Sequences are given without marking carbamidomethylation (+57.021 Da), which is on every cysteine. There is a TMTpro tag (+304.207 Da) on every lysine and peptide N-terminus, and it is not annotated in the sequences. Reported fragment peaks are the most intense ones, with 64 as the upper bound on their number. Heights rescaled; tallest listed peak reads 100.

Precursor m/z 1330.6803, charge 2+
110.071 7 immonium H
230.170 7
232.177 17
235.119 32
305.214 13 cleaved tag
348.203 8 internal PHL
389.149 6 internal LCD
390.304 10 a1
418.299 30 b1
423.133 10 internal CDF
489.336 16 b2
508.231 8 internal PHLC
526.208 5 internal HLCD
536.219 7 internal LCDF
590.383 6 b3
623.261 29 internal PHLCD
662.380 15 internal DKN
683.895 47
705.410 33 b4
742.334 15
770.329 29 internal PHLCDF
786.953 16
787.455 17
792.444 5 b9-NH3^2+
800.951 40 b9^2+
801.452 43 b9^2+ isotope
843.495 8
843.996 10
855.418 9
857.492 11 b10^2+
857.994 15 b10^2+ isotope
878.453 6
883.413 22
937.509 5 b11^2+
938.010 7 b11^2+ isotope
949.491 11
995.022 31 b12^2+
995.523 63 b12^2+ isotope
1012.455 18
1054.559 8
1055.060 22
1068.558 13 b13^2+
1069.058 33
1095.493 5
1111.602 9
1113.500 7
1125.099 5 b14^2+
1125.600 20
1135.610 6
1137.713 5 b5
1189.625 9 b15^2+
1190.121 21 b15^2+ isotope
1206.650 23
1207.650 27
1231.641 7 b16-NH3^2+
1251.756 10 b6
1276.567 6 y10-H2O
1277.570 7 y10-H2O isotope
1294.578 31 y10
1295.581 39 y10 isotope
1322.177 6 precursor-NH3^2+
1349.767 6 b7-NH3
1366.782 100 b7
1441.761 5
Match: LATDKNDPHLCDFIETY 99%
PTMs: only the fixed ones
Calculated mass: 2659.3449 Da
Taxon: Mus musculus
Measured neutral mass: 2659.346 Da

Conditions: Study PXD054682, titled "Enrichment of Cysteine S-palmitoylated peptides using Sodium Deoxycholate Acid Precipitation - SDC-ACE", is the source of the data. Organisms in this study: Acyrthosiphon pisum and Mus musculus. Experimental condition: material: tissue membrane protein fraction (pooled TMT mix of six tissues); tmt channels: kidney, heart, brain, liver, brown adipose tissue, white adipose tissue (2 replicates each), tissue mixture; extract: SDC-ACE enriched de-palmitoylated peptides; method: TMTpro labelling, high pH RP fractionation, Orbitrap Exploris 480, HCD; fraction: high pH fraction 04. The digesting enzyme was trypsin. Dissociation method: HCD.